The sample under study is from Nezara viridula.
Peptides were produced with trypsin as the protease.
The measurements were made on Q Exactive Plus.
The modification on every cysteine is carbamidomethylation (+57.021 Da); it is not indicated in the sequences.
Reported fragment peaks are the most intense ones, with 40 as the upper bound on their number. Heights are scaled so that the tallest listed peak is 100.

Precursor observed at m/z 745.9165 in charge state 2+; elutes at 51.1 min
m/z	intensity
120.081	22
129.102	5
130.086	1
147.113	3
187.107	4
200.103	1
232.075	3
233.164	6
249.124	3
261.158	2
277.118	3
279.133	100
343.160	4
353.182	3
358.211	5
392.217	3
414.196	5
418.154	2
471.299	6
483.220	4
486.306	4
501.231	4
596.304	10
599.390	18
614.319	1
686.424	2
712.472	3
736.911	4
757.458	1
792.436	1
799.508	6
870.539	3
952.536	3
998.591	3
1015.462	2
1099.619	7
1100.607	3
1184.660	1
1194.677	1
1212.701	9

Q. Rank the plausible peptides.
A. DVQASLKPIFIPY 99%

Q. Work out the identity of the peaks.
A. 279.13 (y2), 120.08 (F immonium), 596.30 (b6-H2O), 1212.70 (b11), 1099.62 (b10), 471.30 (PIFI internal), 233.16 (IF-CO internal), 358.21 (PIF internal), 414.20 (b4), 736.91 (prec-H2O^2), 486.31 (KPIF internal), 483.22 (b5-H2O), 187.11 (a2), 343.16 (b3), 501.23 (b5), 952.54 (b9), 392.22 (y3), 261.16 (IF internal), 1194.68 (b11-H2O), 200.10 (QA internal), 614.32 (b6)

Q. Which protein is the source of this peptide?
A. Exuperantia RNAse H-like domain-containing protein (NEZAVI_LOCUS4535, A0A9P0EBZ6), residues 226 to 238.

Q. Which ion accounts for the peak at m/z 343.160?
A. The annotation at m/z 343.160 is b3, which stands for the first 3 residues (DVQ), charge 1+.

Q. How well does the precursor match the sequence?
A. We calculate m/z 745.9163, so the error is +0.3 ppm.

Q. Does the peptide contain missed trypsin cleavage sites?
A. No missed sites.